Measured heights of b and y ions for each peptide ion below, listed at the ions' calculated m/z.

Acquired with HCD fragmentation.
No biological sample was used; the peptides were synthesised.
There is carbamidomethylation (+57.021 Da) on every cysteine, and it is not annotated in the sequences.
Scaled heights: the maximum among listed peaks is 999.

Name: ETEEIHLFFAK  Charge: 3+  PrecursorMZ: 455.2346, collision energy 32
147.113 509 = y1+
183.113 20 = y3++
218.150 380 = y2+
231.098 180 = b2+
360.140 50 = b3+
365.218 320 = y3+
381.719 999 = y6++
438.261 390 = y7++
502.782 180 = y8++
512.287 519 = y4+
567.303 210 = y9++
617.827 50 = y10++
625.371 569 = y5+
762.430 350 = y6+
875.514 70 = y7+
1004.556 30 = y8+

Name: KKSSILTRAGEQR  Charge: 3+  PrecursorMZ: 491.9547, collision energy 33
129.102 320 = b2++
175.119 60 = y1+
257.197 40 = b2+
303.178 120 = y2+
465.759 20 = y8++
489.242 10 = y4+
522.301 30 = y9++
560.279 20 = y5+
565.817 90 = y10++
586.343 40 = b11++
609.333 999 = y11++
673.381 649 = y12++
1043.596 10 = y9+

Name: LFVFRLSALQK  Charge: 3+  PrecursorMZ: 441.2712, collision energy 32
147.113 340 = y1+
261.160 210 = b2+
275.171 120 = y2+
388.255 60 = y3+
408.259 20 = y7++
459.293 30 = y4+
481.793 280 = y8++
531.327 999 = y9++
546.325 40 = y5+
604.861 589 = y10++
659.409 50 = y6+
663.398 10 = b5+
815.510 20 = y7+
934.551 400 = b8+
962.578 80 = y8+

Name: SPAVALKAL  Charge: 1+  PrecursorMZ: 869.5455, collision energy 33
185.092 140 = b2+
256.129 719 = b3+
331.234 270 = y3+
355.198 440 = b4+
426.235 999 = b5+
444.318 110 = y4+
515.355 80 = y5+
539.319 330 = b6+
614.424 20 = y6+
667.414 120 = b7+
738.451 330 = b8+

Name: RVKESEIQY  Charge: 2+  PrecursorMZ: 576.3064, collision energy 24
182.081 50 = y1+
256.177 30 = b2+
310.140 240 = y2+
365.198 10 = b6++
384.272 20 = b3+
421.740 80 = b7++
423.224 30 = y3+
485.769 999 = b8++
513.314 30 = b4+
729.389 40 = b6+
842.473 160 = b7+
970.532 20 = b8+

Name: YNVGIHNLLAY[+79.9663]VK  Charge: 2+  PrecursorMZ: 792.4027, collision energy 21
147.113 220 = y1+
246.181 240 = y2+
278.114 280 = b2+
377.182 120 = b3+
434.203 80 = b4+
489.211 280 = y3+
547.287 340 = b5+
560.248 240 = y4+
604.315 410 = y10++
653.850 999 = y11++
669.816 549 = b11++
673.332 190 = y5+
684.346 250 = b6+
798.389 80 = b7+
900.459 320 = y7+
911.473 120 = b8+
1024.557 280 = b9+
1037.518 829 = y8+
1095.595 260 = b10+
1207.624 340 = y10+
1338.624 300 = b11+
1437.693 260 = b12+

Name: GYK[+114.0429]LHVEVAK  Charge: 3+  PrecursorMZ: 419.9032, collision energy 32
147.113 889 = y1+
218.150 789 = y2+
221.092 220 = b2+
317.218 400 = y3+
341.698 619 = y6++
398.240 569 = y7++
446.261 609 = y4+
463.230 170 = b3+
471.246 90 = b7++
519.309 330 = y8++
545.329 789 = y5+
600.840 120 = y9++
682.388 999 = y6+
713.373 80 = b5+
795.472 390 = y7+
941.484 90 = b7+

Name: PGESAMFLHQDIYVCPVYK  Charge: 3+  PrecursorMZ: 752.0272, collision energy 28
147.113 218 = y1+
155.081 679 = b2+
284.124 768 = b3+
310.176 730 = y2+
371.156 269 = b4+
409.245 26 = y3+
442.193 166 = b5+
464.733 13 = y7++
485.726 295 = b9++
506.297 756 = y4+
549.755 333 = b10++
573.234 166 = b6+
607.269 999 = b11++
642.818 64 = y10++
663.811 474 = b12++
666.328 577 = y5+
711.348 589 = y11++
720.302 192 = b7+
745.343 295 = b13++
765.396 448 = y6+
767.890 141 = y12++
794.877 179 = b14++
833.386 243 = b8+
841.424 295 = y13++
874.892 141 = b15++
906.944 307 = y14++
928.460 781 = y7+
942.463 333 = y15++
970.445 230 = b9+
985.979 628 = y16++
1041.544 333 = y8+
1050.500 359 = y17++
1079.011 986 = y18++
1156.571 435 = y9+
1213.531 64 = b11+
1284.629 320 = y10+
1326.615 64 = b12+
1421.688 115 = y11+
1588.746 26 = b14+